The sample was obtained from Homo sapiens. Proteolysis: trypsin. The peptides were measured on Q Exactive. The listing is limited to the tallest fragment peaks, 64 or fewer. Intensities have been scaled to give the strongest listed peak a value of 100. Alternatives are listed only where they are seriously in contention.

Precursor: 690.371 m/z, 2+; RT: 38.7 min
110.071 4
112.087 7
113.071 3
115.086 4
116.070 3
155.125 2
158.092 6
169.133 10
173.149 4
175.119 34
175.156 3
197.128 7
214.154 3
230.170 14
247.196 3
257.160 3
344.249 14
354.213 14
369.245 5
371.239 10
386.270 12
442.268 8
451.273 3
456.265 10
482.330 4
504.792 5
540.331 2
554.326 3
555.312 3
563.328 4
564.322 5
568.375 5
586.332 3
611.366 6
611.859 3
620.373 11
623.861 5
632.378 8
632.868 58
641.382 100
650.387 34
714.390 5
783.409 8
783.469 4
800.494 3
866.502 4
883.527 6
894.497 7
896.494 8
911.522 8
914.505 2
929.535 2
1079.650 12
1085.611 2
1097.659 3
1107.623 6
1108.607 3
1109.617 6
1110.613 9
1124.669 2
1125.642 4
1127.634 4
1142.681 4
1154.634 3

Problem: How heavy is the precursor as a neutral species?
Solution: Take the m/z, subtract 1.00728, multiply what remains by 2, and you get 1378.727 Da.

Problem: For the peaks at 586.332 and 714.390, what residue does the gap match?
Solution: The interval measures 128.058 and matches glutamine (Q), residue mass 128.059.

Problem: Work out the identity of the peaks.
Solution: 175.119: y1; 371.239: y3; 586.332: y5; 714.390: y6; 386.270: b1; 158.092: y1-NH3; 257.160: y2-NH3; 354.213: y3-NH3; 783.409: y7-H3PO4; 896.494: y8-H3PO4; 482.330: b2-NH3; 568.375: b3-H3PO4; 783.469: b5-H3PO4; 911.522: b6-H3PO4; 456.265: b6-H3PO4++; 504.792: b7-H3PO4++; 554.326: b8-H3PO4++; 641.382: precursor-H3PO4++; 169.133: PV-CO internal; 197.128: PV internal; 112.087: Imm-R-NH3; 230.170: tag ion

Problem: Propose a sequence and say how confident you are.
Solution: [TMT6plex]-RIS[Phospho]QSQPVR, firm, 98%

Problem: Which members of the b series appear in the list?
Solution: b1.